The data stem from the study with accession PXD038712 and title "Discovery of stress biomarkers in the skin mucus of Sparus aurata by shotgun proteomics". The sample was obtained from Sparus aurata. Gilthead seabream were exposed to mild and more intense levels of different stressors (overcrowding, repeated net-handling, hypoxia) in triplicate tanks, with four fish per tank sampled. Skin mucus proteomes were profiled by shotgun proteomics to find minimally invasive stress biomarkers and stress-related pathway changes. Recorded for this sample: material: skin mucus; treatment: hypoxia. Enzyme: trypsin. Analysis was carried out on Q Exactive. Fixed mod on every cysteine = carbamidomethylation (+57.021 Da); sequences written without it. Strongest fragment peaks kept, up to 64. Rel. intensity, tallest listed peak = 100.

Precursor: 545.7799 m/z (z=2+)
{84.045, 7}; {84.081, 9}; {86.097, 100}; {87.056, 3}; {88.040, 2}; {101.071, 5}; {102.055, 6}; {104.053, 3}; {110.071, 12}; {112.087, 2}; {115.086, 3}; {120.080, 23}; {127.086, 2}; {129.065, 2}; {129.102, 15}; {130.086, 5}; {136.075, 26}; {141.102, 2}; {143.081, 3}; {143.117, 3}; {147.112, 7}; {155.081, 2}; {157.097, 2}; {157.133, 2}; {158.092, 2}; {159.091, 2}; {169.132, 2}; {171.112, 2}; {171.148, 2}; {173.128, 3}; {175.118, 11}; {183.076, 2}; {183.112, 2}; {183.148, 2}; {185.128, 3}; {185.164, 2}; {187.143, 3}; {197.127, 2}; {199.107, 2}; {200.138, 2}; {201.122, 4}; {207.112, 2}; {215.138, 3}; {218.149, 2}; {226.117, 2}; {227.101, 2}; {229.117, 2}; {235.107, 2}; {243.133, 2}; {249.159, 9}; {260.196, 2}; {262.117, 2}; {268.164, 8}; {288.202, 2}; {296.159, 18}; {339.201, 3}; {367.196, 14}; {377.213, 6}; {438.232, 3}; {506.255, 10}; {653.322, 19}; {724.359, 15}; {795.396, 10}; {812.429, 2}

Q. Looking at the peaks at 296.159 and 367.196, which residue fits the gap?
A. The residue mass of alanine (A) is 71.037, which matches the gap of 71.037.

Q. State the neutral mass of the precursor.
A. 1089.545 Da; that is (m/z − 1.00728) times 2.

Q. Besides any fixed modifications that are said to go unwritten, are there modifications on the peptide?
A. Yes, report cyclisation to pyroglutamate on the N-terminus.

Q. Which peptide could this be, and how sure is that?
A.
1) [-17.0265]-QAIAAFETTR, secure

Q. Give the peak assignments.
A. {"y1 +R": 175.118, "y3 +TT": 377.213, "y4 +E": 506.255, "y5 +F": 653.322, "y6 +A": 724.359, "y7 +A": 795.396, "b2 +[-17.0265]-QA": 183.076, "b3 +I": 296.159, "b4 +A": 367.196, "b5 +A": 438.232, "y1-NH3": 158.092, "a1": 84.045, "a2": 155.081, "a3": 268.164, "a4": 339.201, "internal AA-CO": 115.086, "internal AA": 143.081, "internal AI-CO": 157.133, "internal AI": 185.128, "imm. L/I": 86.097, "imm. Q": 101.071, "imm. E": 102.055, "imm. R-NH3": 112.087, "imm. F": 120.080}

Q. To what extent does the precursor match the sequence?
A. The deviation from the calculated m/z of 545.7800 is -0.2 ppm.

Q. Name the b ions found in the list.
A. b2, b3, b4 and b5.

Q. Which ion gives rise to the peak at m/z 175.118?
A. Peak m/z 175.118 -> y1: the last residue (R), charge 1+.